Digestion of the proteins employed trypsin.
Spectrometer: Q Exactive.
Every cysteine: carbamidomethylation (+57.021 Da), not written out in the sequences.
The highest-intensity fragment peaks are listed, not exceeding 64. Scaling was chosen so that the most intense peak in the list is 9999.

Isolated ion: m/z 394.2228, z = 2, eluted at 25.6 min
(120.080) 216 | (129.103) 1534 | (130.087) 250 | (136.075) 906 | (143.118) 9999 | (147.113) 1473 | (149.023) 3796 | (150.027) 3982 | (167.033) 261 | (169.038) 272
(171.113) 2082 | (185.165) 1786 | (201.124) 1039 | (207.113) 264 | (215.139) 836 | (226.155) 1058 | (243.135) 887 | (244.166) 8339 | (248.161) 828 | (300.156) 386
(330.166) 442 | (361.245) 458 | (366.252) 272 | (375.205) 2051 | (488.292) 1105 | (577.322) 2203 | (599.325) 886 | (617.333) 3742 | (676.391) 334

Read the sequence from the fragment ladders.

Precursor m/z 394.2228, charge 2+, neutral mass 786.431 Da.

y fragments, read from the C-terminus, starting with one water and one proton (19.018):
y1 147.113: +128.095 = K
y2 244.166: +97.053 = P
y3 375.205: +131.039 = M
y4 488.292: +113.087 = L/I
y5 617.333: +129.041 = E
Remaining mass between the last y ion and MH+: 170.11 = tentatively A + V, or G + L/I, order unknown

From a start of one proton (1.007), the b ions read from the N-terminal end:
b2 171.113: +170.106 = tentatively A + V, or G + L/I, order unknown
b3 300.156: +129.043 = E

So far the sequence reads {170.106}ELMPK, with masses in place of the unread parts. Any L could be I.

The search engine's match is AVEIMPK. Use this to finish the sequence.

Gap 170.106 -> AV (170.106)
Whole peptide: calculated 786.431 Da, measured 786.431.

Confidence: 0.99
Peak assignments: 147.11: y(1); 244.17: y(2); 375.21: y(3); 488.29: y(4); 617.33: y(5); 171.11: b(2); 300.16: b(3); 129.10: y(1)-H2O; 130.09: y(1)-NH3; 226.16: y(2)-H2O; 599.33: y(5)-H2O; 143.12: a(2); 215.14: int. EI-CO; 243.14: int. EI